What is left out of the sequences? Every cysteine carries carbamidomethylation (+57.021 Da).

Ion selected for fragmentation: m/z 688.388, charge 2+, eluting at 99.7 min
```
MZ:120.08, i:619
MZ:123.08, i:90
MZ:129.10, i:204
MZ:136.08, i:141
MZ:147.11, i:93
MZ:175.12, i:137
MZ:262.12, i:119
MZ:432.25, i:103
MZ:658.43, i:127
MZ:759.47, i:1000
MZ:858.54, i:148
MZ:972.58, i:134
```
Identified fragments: y1 = 175.12, y4 = 432.25, y6 = 658.43, y7 = 759.47, y8 = 858.54, y9 = 972.58, int. FN = 262.12, immonium F = 120.08
Shortlist:
1. AAFNNVTLLGTVR - 99%
Mods: none
Intensity explained: 82%
Backbone bonds with an ion: 6 of 12
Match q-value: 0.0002
Protein: Uncharacterized protein (CHLRE_07g313450v5, A0A2K3DII2)
Position in protein: 176-188
Organism: Chlamydomonas reinhardtii

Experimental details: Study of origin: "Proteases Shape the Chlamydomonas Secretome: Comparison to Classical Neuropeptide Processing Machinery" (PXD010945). Sampled organism(s): Chlamydomonas reinhardtii. Sample details: material: soluble secretome of mating gametes; extract: SDS-PAGE gel slice, tryptic digest. Digestion of the proteins employed trypsin. MS used: Orbitrap Fusion.